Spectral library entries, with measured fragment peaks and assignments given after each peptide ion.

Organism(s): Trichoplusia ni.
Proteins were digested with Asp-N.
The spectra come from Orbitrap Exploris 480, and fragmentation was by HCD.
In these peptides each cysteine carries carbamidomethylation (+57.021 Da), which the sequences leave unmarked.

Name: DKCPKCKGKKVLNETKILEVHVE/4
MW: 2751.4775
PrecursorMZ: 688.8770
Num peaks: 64
129.102 100
148.061 10 y1
209.092 10
226.118 22 b2-H2O
230.150 8 int. TK
237.135 15 int. VH
244.129 18 b2
247.129 23 y2
295.140 9
317.128 6
384.188 24 y3
404.160 24 b3
479.261 7 int. LEVH
483.257 17 y4
534.309 8 y9(2+)
551.778 6 b9(2+)
578.334 7
592.345 8
612.296 11 y5
615.826 6 b10(2+)
616.343 9
616.596 6
620.346 7
620.598 12
620.850 9
627.348 20
627.596 9
633.342 6
639.014 10 b16(3+)
639.349 16 b16(3+) M+1
652.117 6
660.121 9 y22(4+)
660.371 12 y22(4+) M+1
660.622 10 y22(4+) M+2
665.362 9 b11(2+)
670.709 7
676.707 10 b17(3+)
684.623 13 precursor-NH3(4+)
684.873 14 precursor-NH3(4+) M+1
691.416 7
701.743 10
721.900 7 b12(2+)
725.383 34 y6
755.085 6
756.436 7
757.419 7 b19(3+)
772.408 6
778.922 7 b13(2+)
783.783 21 y20(3+)
788.437 11
790.439 16 b20(3+)
825.975 7 y14(2+)
826.792 9
836.129 8 b21(3+)
836.458 23 b21(3+) M+1
837.460 28
838.466 28 y7
843.446 18 b14(2+)
884.962 8 b15-H2O(2+)
893.970 18 b15(2+)
894.470 22 b15(2+) M+1
958.019 7 b16(2+)
958.521 9 b16(2+) M+1
966.563 10 y8
ID confidence: 0.98

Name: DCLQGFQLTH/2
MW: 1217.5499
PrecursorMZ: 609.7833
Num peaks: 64
120.081 14 immonium F
129.102 36
130.087 5
131.082 12
131.118 3
133.043 4 immonium C(cam)
133.061 76
133.067 4
136.076 10
141.102 4
147.113 6
156.077 46 y1
156.084 4
159.077 16
159.092 27
161.038 4
185.056 7
201.124 6
209.091 3
226.118 6
234.055 7
239.115 10 y2-H2O
242.013 5
242.151 10 int. LQ
246.127 7
248.070 25 a2
257.125 41 y2
259.039 17
276.065 100 b2
276.134 5 int. FQ
298.140 38
325.189 3
333.156 18 int. QGF
370.209 18 y3
389.151 11 b3
406.707 4 y7-H2O(2+)
423.225 6
444.188 13
446.241 8 int. LQGF
480.257 3 y4-H2O
481.242 9 y4-NH3
498.268 9 y4
529.277 5
530.259 6
541.252 4
547.292 3
556.288 4
557.275 4
574.228 4 b5
645.336 10 y5
648.335 17
657.337 4
658.325 4
702.358 44 y6
767.387 3
768.390 5
795.381 5
812.407 10 y7-H2O
813.390 36 y7-NH3
830.423 9 y7
873.434 10
908.463 6
943.499 19 y8
1059.507 5
ID confidence: 0.99

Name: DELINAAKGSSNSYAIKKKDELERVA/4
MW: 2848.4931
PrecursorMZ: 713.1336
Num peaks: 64
120.081 13
129.102 56
136.076 14 immonium Y
186.088 8 int. NA
199.181 14
217.082 50 a2
245.077 100 b2
257.127 7 int. NAA
299.171 8 int. INA
358.160 38 b3
370.211 7 int. INAA
508.281 9
544.309 8 y9(2+)
552.262 9
572.793 8
610.979 7
624.345 11
673.856 7
694.366 10
700.418 12 y12(2+)
700.544 8
703.692 15
704.372 9
708.392 12 y19(3+)
716.395 16 y6
718.419 11
732.064 7 y20(3+)
738.348 8
752.713 12
755.741 12 y21(3+)
756.082 20 y21(3+) M+1
771.042 9
774.929 8
780.394 7
781.948 13 y13(2+)
788.083 11
793.760 64 y22(3+)
802.061 14
820.071 9
824.423 8
826.120 9
826.774 7
831.454 48 y23(3+)
863.806 9
869.155 16 y24(3+)
869.486 31 y24(3+) M+1
929.966 7
959.514 16 y8
969.519 11 y17(2+)
970.033 10
989.030 7 y18-H2O(2+)
998.028 43 y18(2+)
1013.306 6
1055.035 8
1062.079 16 y19(2+)
1066.500 8
1087.616 17 y9
1091.151 8
1098.099 19
1132.166 7
1196.540 8
1215.709 7 y10
1734.545 8
2318.818 7
ID confidence: 0.99